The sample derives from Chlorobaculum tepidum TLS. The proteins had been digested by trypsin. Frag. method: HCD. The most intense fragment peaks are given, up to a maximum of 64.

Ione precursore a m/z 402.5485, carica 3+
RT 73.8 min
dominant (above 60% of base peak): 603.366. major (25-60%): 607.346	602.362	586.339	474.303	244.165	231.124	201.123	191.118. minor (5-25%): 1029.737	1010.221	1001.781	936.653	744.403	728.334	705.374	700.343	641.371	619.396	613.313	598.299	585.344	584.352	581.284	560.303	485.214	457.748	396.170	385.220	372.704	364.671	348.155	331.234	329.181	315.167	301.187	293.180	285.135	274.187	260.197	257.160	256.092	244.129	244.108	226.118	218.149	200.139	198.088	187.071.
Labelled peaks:
260.197,y2+
331.234,y3+
607.346,y5+
744.403,y6+
372.704,y6++
581.284,b5-H2O+
191.118,a2+
Possible sequences:
1) FADKHFEALK - probable
Elemental formula: C57H84N14O15 | Mass error: -0.3 ppm | Explained intensity: 16% | Backbone bonds with an ion: 4 of 9 | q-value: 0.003 | Protein match: ATPase AAA-type core domain-containing protein (CT0993, Q8KDQ2) | Protein positions: 404-413 | Precursor neutral mass: 1204.624 Da | Order not shown by the fragments: F1-K4, F6-E7, L9-K10